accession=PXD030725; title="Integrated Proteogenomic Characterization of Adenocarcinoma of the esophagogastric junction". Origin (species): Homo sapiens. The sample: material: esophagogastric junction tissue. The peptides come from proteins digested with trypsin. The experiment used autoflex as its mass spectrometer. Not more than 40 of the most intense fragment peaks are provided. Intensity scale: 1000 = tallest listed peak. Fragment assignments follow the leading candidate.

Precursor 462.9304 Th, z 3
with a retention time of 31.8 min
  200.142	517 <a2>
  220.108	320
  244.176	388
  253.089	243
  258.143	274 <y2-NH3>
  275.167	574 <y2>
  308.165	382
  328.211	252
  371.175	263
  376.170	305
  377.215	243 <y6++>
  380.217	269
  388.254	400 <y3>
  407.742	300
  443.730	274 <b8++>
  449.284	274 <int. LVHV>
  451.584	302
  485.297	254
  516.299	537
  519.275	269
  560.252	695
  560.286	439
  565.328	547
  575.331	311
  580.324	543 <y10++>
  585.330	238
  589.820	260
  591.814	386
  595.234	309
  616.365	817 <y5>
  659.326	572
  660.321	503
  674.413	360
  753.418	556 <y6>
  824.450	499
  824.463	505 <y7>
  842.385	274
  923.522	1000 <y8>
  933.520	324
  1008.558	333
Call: NLVHVAHDLIQK
Match confidence: 0.99
PTMs: none | Formula: C62H103N19O17 | Theoretical neutral mass: 1385.7779 Da | Matched intensity: 37% | Bonds covered: 8 of 11 | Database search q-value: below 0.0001